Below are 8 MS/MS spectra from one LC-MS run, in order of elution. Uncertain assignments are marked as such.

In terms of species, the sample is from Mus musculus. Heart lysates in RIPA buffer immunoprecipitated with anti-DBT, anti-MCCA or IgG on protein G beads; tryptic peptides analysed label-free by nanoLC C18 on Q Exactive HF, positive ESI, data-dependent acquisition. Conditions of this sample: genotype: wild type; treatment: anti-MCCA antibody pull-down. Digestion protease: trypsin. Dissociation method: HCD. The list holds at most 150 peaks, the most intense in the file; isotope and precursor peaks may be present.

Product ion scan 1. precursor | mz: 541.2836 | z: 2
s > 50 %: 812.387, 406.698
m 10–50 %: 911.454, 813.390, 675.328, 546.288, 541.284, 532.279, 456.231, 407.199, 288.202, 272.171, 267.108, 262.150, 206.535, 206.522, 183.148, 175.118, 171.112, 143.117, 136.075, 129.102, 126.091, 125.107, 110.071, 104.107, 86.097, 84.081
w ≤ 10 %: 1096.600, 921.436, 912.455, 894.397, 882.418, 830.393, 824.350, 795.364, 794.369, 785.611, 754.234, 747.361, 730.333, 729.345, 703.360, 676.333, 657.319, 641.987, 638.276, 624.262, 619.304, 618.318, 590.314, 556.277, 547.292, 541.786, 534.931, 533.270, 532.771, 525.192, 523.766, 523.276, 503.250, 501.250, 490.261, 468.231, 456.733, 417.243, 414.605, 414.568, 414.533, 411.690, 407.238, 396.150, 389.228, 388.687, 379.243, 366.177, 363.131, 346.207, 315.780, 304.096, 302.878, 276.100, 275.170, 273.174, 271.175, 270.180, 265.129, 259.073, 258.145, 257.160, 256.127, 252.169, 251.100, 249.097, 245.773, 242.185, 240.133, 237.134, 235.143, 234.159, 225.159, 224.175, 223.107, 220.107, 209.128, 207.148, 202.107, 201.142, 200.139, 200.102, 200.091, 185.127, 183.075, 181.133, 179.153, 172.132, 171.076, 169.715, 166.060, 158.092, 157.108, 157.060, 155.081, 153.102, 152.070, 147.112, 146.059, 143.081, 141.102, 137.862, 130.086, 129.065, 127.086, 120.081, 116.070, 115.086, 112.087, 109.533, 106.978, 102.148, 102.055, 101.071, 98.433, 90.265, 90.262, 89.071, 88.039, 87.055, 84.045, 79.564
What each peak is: 175.118 y1 | 288.202 y2 | 417.243 y3 | 546.288 y4 | 675.328 y5 | 812.387 y6 | 406.698 y6(2+) | 911.454 y7 | 456.231 y7(2+) | 171.112 b1 | 270.180 b2 | 407.238 b3 | 794.369 b6 | 157.108 y1-H2O | 158.092 y1-NH3 | 271.175 y2-NH3 | 657.319 y5-H2O | 252.169 b2-H2O | 389.228 b3-H2O | 143.117 a1 | 242.185 a2 | 379.243 a3 | 532.279 prec-H2O(2+) | 532.771 prec-NH3(2+) | 541.284 prec(2+) | 237.134 VH internal | 249.097 HE-H2O internal | 267.108 HE internal | 366.177 VHE internal | 396.150 HEE internal | 525.192 HEEE internal | 84.045 imm(E-H2O) | 84.081 imm(K-NH3) | 86.097 imm(L/I) | 102.055 imm(E) | 110.071 imm(H) | 112.087 imm(R-NH3) | 407.199 y6(2+) 13C | 456.733 y7(2+) 13C | 533.270 prec-NH3(2+) 13C | 541.786 prec(2+) 13C | 547.292 y4 13C | 676.333 y5 13C | 813.390 y6 13C | 912.455 y7 13C
ID: [Acetyl]-KVHEEEIR
Probability: 0.85
Runners-up: none
Modifications: acetylation on the N-terminus
Mass error: -3.4 ppm
Protein match: Desmin (Des, P31001)
Taxon: Mus musculus

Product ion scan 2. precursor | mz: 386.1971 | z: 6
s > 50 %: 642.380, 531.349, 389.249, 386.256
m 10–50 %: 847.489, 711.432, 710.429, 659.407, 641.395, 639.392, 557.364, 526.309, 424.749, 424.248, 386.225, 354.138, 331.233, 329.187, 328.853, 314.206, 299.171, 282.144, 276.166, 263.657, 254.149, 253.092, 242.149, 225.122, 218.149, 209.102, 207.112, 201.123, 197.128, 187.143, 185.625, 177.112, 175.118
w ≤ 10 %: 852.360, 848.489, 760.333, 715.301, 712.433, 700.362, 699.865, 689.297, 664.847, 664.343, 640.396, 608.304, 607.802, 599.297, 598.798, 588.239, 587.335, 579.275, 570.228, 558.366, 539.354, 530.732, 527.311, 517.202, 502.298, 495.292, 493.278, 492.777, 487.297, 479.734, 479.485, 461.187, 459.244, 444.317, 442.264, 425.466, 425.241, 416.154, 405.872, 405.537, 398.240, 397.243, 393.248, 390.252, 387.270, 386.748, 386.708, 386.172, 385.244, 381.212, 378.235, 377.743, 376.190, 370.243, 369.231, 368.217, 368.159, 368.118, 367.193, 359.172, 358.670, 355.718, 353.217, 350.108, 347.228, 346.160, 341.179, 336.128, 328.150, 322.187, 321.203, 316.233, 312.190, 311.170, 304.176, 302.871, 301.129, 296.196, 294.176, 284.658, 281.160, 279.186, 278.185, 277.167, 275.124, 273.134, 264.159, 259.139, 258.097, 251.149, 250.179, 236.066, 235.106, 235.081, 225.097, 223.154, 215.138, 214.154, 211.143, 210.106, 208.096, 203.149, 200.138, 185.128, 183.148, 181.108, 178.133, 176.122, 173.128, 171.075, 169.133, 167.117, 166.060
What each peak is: 175.118 y1 | 276.166 y2 | 389.249 y3 | 526.309 y4 | 263.657 y4(2+) | 639.392 y5 | 710.429 y6 | 355.718 y6(2+) | 847.489 y7 | 424.248 y7(2+) | 492.777 y8(2+) | 328.853 y8(3+) | 367.193 y9(3+) | 607.802 y10(2+) | 405.537 y10(3+) | 664.343 y11(2+) | 699.865 y12(2+) | 242.149 b2 | 299.171 b3 | 398.240 b4 | 376.190 b7(2+) | 259.139 y2-NH3 | 598.798 y10-H2O(2+) | 225.122 b2-NH3 | 281.160 b3-H2O | 282.144 b3-NH3 | 381.212 b4-NH3 | 214.154 a2 | 370.243 a4 | 322.187 HAL internal | 336.128 TDH-H2O internal | 346.160 HHA internal | 354.138 TDH internal | 368.118 DDH internal | 416.154 DHY internal | 459.244 HHAL internal | 461.187 DHHA internal | 517.202 TDHY internal | 176.122 y1 13C | 264.159 y4(2+) 13C | 277.167 y2 13C | 329.187 y8(3+) 13C | 390.252 y3 13C | 405.872 y10(3+) 13C | 424.749 y7(2+) 13C | 493.278 y8(2+) 13C | 527.311 y4 13C | 599.297 y10-H2O(2+) 13C | 608.304 y10(2+) 13C | 640.396 y5 13C | 664.847 y11(2+) 13C | 700.362 y12(2+) 13C | 711.432 y6 13C | 712.433 y6 13C2 | 848.489 y7 13C
ID: [Delta:H(2)C(2)]-KSGVTDHYALDDHHALHLTR
Probability: 0.85
Runners-up: none
Modifications: an acetaldehyde adduct on the N-terminus
Mass error: -2.9 ppm
Protein match: Methylcrotonoyl-CoA carboxylase beta chain, mitochondrial (Mccc2, Q3ULD5)
Taxon: Mus musculus

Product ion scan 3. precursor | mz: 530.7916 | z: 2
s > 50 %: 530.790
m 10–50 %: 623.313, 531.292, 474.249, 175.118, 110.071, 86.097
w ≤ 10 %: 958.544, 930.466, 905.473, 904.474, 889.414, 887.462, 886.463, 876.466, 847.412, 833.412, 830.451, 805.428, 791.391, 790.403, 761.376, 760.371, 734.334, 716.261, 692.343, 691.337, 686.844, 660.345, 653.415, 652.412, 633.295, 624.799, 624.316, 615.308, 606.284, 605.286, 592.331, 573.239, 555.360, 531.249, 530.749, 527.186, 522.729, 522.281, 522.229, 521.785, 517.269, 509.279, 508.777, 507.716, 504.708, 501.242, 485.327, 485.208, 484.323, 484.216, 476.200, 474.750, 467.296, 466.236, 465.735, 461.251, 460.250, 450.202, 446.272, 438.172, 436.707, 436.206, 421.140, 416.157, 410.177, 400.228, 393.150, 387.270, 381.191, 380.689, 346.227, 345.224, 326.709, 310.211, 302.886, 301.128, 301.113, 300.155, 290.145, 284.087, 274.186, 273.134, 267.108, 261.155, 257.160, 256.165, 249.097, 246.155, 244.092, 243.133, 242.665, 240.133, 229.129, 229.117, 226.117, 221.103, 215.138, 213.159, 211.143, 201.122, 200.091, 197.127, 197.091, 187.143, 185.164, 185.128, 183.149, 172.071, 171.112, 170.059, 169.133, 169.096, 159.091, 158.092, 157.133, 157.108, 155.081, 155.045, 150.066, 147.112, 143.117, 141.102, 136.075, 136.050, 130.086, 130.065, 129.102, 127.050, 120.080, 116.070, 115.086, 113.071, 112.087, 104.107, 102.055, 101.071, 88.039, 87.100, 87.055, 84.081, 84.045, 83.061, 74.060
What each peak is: 175.118 y1 | 345.224 y3 | 446.272 y4 | 474.249 y9(2+) | 211.143 b2 | 310.211 b3 | 615.308 b6 | 886.463 b9 | 157.108 y1-H2O | 158.092 y1-NH3 | 290.145 y5-H2O(2+) | 833.412 y8-NH3 | 930.466 y9-NH3 | 465.735 y9-NH3(2+) | 183.149 a2 | 521.785 prec-H2O(2+) | 530.790 prec(2+) | 74.060 imm(T) | 86.097 imm(L/I) | 112.087 imm(R-NH3) | 87.100 imm(L/I) 13C | 346.227 y3 13C | 466.236 y9-NH3(2+) 13C | 474.750 y9(2+) 13C | 531.292 prec(2+) 13C | 887.462 b9 13C
ID: IPVGPETLGR plus a sodium ion in place of a proton (+21.982 Da), site not determined
Probability: 0.90
Runners-up: none
Protein match: ATP synthase F(1) complex catalytic subunit beta, mitochondrial (Atp5f1b, P56480)
Taxon: Mus musculus

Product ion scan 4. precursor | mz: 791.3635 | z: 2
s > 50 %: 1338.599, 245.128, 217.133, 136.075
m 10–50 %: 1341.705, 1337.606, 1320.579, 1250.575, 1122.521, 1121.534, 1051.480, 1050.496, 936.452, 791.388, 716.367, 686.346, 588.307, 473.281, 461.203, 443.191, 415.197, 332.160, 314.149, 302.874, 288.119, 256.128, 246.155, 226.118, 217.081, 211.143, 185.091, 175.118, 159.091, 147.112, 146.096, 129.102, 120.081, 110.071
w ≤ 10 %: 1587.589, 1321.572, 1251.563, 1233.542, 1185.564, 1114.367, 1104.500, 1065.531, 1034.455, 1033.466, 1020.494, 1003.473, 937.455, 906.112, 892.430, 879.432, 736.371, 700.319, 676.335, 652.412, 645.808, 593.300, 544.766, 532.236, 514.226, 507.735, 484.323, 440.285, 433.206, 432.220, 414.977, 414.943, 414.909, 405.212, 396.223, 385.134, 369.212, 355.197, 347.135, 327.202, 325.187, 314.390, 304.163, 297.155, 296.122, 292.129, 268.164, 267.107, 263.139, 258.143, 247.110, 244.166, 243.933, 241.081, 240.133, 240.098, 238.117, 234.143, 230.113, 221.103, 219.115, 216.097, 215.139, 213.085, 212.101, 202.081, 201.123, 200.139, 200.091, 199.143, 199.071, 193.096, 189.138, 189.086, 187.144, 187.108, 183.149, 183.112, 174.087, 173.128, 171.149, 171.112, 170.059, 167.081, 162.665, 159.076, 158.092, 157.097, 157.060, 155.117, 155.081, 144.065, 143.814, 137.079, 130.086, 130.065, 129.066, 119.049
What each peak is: 175.118 y1 | 246.155 y2 | 473.281 y4 | 588.307 y5 | 716.367 y6 | 879.432 y7 | 936.452 y8 | 1050.496 y9 | 1121.534 y10 | 1250.575 y11 | 1337.606 y12 | 245.128 b2 | 332.160 b3 | 461.203 b4 | 532.236 b5 | 158.092 y1-NH3 | 1033.466 y9-NH3 | 1104.500 y10-NH3 | 1233.542 y11-NH3 | 1320.579 y12-NH3 | 314.149 b3-H2O | 443.191 b4-H2O | 514.226 b5-H2O | 146.096 a1 | 217.133 a2 | 304.163 a3 | 433.206 a4 | 159.076 AS internal | 189.086 SE-CO internal | 199.071 SE-H2O internal | 217.081 SE internal | 288.119 ASE internal | 292.129 YQ internal | 120.081 imm(F) | 136.075 imm(Y) | 137.079 imm(Y) 13C | 937.455 y8 13C | 1321.572 y12-NH3 13C
ID: [Delta:H(2)C(2)]-FASEANGYQDNIAR
Probability: 0.80
Runners-up: none

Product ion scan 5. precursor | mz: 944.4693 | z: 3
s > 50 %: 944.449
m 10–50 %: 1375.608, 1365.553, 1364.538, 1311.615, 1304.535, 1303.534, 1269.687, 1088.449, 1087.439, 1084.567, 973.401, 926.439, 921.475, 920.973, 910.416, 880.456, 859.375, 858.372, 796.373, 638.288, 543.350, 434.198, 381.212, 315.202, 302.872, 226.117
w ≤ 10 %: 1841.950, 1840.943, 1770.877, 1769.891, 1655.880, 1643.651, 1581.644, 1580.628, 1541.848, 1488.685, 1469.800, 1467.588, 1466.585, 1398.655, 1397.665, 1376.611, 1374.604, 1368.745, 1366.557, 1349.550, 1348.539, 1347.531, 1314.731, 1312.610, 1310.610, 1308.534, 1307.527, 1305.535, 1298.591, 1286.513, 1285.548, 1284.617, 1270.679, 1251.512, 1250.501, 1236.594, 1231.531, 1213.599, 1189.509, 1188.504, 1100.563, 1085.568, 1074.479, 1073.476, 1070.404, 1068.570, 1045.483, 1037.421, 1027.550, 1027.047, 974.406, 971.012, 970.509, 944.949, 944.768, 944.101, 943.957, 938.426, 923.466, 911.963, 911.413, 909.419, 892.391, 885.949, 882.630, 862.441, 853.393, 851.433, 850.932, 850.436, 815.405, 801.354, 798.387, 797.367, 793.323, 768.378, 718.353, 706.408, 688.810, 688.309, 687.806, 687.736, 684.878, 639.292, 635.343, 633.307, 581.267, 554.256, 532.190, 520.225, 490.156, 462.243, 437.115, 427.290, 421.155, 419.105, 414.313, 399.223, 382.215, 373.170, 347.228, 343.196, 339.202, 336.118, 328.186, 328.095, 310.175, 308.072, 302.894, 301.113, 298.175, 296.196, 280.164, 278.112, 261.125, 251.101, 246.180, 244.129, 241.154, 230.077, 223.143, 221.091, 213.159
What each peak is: 246.180 y2 | 347.228 y3 | 543.350 y5 | 706.408 y6 | 970.509 y8 | 1027.550 y9 | 1084.567 y10 | 1269.687 y11 | 635.343 y11(2+) | 1368.745 y12 | 684.878 y12(2+) | 1469.800 y13 | 1655.880 y15 | 1769.891 y16 | 1840.943 y17 | 920.973 y17(2+) | 1027.047 y19(2+) | 1100.563 y20(2+) | 244.129 b3 | 343.196 b4 | 892.391 b8 | 911.963 y17-H2O(2+) | 1068.570 y20-CH4SO(2+) | 1236.594 y22-NH3(2+) | 226.117 b3-H2O | 1284.617 b24-H2O(2+) | 315.202 a4 | 280.164 PVT-H2O internal | 298.175 PVT internal | 301.113 AND internal | 373.170 SGVE internal | 419.105 EC[Carbamidomethyl]M[Oxidation]-H2O internal | 421.155 C[Carbamidomethyl]M[Oxidation]I internal | 437.115 EC[Carbamidomethyl]M[Oxidation] internal | 520.225 C[Carbamidomethyl]M[Oxidation]IV internal | 921.475 y17(2+) 13C | 1085.568 y10 13C | 1270.679 y11 13C | 1841.950 y17 13C
ID: VSGVEC[Carbamidomethyl]M[Oxidation]IVANDATVK[Carbamidomethyl]GGTYYPVTVK
Probability: 0.75
Runners-up: none

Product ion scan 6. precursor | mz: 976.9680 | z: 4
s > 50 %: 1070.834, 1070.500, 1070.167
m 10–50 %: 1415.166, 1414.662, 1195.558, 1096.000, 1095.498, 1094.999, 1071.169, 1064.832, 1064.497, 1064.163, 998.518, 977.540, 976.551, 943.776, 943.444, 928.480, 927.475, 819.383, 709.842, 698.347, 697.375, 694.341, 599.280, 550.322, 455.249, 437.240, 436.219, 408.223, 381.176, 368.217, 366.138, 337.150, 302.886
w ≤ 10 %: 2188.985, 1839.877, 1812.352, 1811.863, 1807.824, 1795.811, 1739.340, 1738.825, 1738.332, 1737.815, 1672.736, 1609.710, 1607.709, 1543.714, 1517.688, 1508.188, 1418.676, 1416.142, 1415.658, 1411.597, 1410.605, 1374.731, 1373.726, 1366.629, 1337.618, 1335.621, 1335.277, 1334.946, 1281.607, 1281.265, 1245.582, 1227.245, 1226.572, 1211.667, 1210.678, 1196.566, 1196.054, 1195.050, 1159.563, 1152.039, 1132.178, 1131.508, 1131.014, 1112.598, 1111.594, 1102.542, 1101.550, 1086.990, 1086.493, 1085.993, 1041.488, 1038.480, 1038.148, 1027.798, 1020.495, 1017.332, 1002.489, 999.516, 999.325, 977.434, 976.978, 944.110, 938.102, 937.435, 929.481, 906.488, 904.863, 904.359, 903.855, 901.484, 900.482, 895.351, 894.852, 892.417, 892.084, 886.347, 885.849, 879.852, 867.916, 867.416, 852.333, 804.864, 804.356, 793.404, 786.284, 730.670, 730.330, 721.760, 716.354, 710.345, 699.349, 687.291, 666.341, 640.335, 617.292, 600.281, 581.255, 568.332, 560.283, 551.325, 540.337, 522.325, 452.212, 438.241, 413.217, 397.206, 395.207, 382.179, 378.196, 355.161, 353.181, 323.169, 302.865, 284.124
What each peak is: 378.196 y4 | 819.383 y9 | 1418.676 y14 | 709.842 y14(2+) | 867.416 y17(2+) | 2188.985 y21 | 1094.999 y21(2+) | 730.330 y21(3+) | 1195.050 y23(2+) | 1245.582 y24(2+) | 1337.618 y26(2+) | 892.084 y26(3+) | 1414.662 y28(2+) | 943.444 y28(3+) | 1070.167 y32(3+) | 368.217 b3 | 455.249 b4 | 568.332 b5 | 697.375 b6 | 1807.824 b35(2+) | 1085.993 y21-H2O(2+) | 1086.493 y21-NH3(2+) | 437.240 b4-H2O | 550.322 b5-H2O | 540.337 a5 | 284.124 PGE internal | 381.176 EPPG internal | 382.179 EPPG internal 13C | 438.241 b4-H2O 13C | 551.325 b5-H2O 13C | 710.345 y14(2+) 13C | 730.670 y21(3+) 13C | 867.916 y17(2+) 13C | 892.417 y26(3+) 13C | 943.776 y28(3+) 13C | 944.110 y28(3+) 13C2 | 1070.500 y32(3+) 13C | 1070.834 y32(3+) 13C2 | 1071.169 y32(3+) 13C3 | 1086.990 y21-NH3(2+) 13C | 1095.498 y21(2+) 13C | 1096.000 y21(2+) 13C2 | 1195.558 y23(2+) 13C | 1196.054 y23(2+) 13C2 | 1196.566 y23(2+) 13C3 | 1415.166 y28(2+) 13C | 1415.658 y28(2+) 13C2
ID: [Delta:H(2)C(2)]-LLDSLEPPGEPGPSTSIPENDTVDGREEKPAASDSSGK
Probability: 0.35
Runners-up: none

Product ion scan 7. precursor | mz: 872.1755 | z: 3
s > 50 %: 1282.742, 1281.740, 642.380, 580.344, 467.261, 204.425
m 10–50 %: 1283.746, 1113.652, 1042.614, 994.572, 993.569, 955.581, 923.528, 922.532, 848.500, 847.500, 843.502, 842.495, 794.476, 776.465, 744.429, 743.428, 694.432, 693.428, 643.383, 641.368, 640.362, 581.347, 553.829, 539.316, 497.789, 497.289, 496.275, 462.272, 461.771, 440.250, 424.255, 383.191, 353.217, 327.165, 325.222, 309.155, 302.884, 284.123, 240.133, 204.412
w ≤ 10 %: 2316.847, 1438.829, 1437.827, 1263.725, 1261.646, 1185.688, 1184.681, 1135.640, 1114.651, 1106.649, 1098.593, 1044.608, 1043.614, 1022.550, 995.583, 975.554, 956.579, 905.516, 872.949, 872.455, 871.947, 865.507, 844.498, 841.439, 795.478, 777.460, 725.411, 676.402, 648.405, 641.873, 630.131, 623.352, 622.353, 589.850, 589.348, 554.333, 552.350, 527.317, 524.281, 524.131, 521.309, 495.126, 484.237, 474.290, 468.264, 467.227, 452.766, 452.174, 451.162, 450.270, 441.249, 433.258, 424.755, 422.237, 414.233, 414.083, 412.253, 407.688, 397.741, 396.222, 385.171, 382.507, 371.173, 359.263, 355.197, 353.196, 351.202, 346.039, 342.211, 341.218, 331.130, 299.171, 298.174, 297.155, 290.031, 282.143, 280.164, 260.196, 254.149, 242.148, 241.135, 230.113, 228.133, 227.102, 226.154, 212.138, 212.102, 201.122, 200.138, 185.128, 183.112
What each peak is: 260.196 y2 | 359.263 y3 | 474.290 y4 | 642.380 y6 | 743.428 y7 | 842.495 y8 | 955.581 y9 | 1042.614 y10 | 1113.652 y11 | 1184.681 y12 | 1281.740 y13 | 1437.827 y15 | 183.112 b2 | 240.133 b3 | 353.217 b4 | 467.261 b5 | 580.344 b6 | 693.428 b7 | 794.476 b8 | 865.507 b9 | 922.532 b10 | 993.569 b11 | 1106.649 b12 | 527.317 y5-H2O | 725.411 y7-H2O | 1263.725 y13-H2O | 676.402 b7-NH3 | 776.465 b8-H2O | 847.500 b9-H2O | 975.554 b11-H2O | 212.138 a3 | 325.222 a4 | 552.350 a6 | 185.128 AL internal | 200.138 IN-CO internal | 201.122 SL internal | 212.102 TAG-H2O internal | 228.133 IN internal | 230.113 TAG internal | 242.148 GAL internal | 254.149 GVP internal | 280.164 VTP-H2O internal | 284.123 PAD internal | 298.174 VTP internal | 327.165 PAAS internal | 341.218 INL internal | 383.191 PADV internal | 385.171 TPAD internal | 440.250 PAASL internal | 496.275 PADVI internal | 539.316 PAASLV internal | 241.135 b3 13C | 468.264 b5 13C | 581.347 b6 13C | 643.383 y6 13C | 694.432 b7 13C | 744.429 y7 13C | 795.478 b8 13C | 843.502 y8 13C | 844.498 y8 13C2 | 848.500 b9-H2O 13C | 923.528 b10 13C | 956.579 y9 13C | 994.572 b11 13C | 995.583 b11 13C2 | 1043.614 y10 13C | 1044.608 y10 13C2 | 1114.651 y11 13C | 1185.688 y12 13C | 1282.742 y13 13C | 1283.746 y13 13C2 | 1438.829 y15 13C
ID: [Delta:H(2)C(2)]-VGGINLLTAGALAGVPAASLVTPADVIK
Probability: 0.90
Runners-up: none
Modifications: an acetaldehyde adduct on the N-terminus
Mass error: -2.2 ppm
Protein match: Electrogenic aspartate/glutamate antiporter SLC25A12, mitochondrial (Slc25a12, Q8BH59)
Taxon: Mus musculus

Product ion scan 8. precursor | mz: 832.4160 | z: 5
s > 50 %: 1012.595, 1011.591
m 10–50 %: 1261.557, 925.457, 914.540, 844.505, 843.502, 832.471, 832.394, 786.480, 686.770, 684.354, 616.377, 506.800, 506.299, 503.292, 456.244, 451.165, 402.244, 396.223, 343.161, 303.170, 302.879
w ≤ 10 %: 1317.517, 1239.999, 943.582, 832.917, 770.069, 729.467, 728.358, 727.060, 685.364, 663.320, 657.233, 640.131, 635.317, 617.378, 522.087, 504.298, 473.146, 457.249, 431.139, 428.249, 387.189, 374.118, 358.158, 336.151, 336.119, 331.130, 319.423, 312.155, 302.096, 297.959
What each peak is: 402.244 y4 | 503.292 y5 | 616.377 y6 | 786.480 y8 | 843.502 y9 | 914.540 y10 | 1011.591 y11 | 506.299 y11(2+) | 343.161 b3 | 456.244 b4 | 684.354 b6 | 925.457 b9 | 428.249 a4 | 302.096 GDE internal | 336.119 YGD internal | 358.158 EEV internal | 374.118 DEE internal | 396.223 PAGGI internal | 431.139 GDEE internal | 457.249 b4 13C | 504.298 y5 13C | 506.800 y11(2+) 13C | 617.378 y6 13C | 844.505 y9 13C | 1012.595 y11 13C
ID: IDNLIDPGSPFLEFSQFAGYQLYGDEEVPAGGIITGIGR as its M+2 isotope
Probability: 0.85
Runners-up: none
Modifications: none
Protein match: Methylcrotonoyl-CoA carboxylase beta chain, mitochondrial (Mccc2, Q3ULD5)
Taxon: Mus musculus